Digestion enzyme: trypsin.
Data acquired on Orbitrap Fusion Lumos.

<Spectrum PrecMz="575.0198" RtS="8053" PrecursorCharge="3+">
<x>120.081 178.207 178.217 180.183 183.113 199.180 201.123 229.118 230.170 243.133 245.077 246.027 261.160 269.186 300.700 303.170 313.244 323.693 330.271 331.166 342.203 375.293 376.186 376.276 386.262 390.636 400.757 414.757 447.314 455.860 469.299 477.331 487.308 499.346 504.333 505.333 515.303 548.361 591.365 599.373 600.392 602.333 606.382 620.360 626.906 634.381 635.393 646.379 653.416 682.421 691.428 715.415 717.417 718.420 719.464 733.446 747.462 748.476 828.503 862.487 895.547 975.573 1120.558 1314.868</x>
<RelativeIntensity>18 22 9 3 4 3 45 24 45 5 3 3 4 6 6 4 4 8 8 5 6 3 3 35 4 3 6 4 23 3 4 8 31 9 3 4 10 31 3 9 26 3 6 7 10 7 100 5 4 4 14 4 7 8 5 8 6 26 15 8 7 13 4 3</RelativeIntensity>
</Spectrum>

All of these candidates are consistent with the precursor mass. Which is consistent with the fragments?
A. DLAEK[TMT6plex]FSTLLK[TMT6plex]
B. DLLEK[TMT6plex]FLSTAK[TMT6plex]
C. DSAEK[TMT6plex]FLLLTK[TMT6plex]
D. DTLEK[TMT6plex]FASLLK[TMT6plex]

Pick B, DLLEK[TMT6plex]FLSTAK[TMT6plex].

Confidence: firm, 99%
Labelled peaks:
| m/z | ion |
|---|---|
| 120.08 | imm F |
| 201.12 | a2 |
| 229.12 | b2 |
| 230.17 | cleaved tag |
| 243.13 | internal LE |
| 261.16 | internal FL |
| 342.20 | b3 |
| 376.28 | y1 |
| 414.76 | b5(2+) |
| 447.31 | y2 |
| 469.30 | internal EK[TMT6plex]-H2O |
| 487.31 | internal EK[TMT6plex] |
| 505.33 | internal K[TMT6plex]F |
| 548.36 | y3 |
| 600.39 | internal LEK[TMT6plex] |
| 626.91 | y7(2+) |
| 634.38 | internal EK[TMT6plex]F |
| 635.39 | y4 |
| 682.42 | y8-H2O(2+) |
| 691.43 | y8(2+) |
| 747.46 | internal LEK[TMT6plex]F |
| 748.48 | y5 |
| 828.50 | b5 |
| 895.55 | y6 |
| 975.57 | b6 |